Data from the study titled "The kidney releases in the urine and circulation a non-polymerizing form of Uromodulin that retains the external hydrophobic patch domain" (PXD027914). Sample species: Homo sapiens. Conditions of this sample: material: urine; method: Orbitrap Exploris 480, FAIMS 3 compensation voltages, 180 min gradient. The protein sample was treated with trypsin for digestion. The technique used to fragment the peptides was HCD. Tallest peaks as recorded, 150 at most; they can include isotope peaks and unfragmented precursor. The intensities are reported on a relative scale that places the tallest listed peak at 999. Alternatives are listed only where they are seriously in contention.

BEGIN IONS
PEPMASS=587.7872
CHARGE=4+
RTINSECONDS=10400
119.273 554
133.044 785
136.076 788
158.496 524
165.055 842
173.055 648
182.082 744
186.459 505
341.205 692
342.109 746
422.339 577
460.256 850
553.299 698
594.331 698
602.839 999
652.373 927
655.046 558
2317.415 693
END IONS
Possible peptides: {"LAGKPTHVN(+0.98)VSVVMAEVDGTC(+57.02)Y": "more likely than not, 80%", "something unlisted": "less likely, 20%"}
Peak annotations: 133.044 -> immonium C(cam), 136.076 -> immonium Y, 173.055 -> internal-DG, 182.082 -> y1, 342.109 -> y2, 460.256 -> b9^2, 553.299 -> b11^2, 594.331 -> b12-NH3^2, 602.839 -> b12^2, 652.373 -> b13^2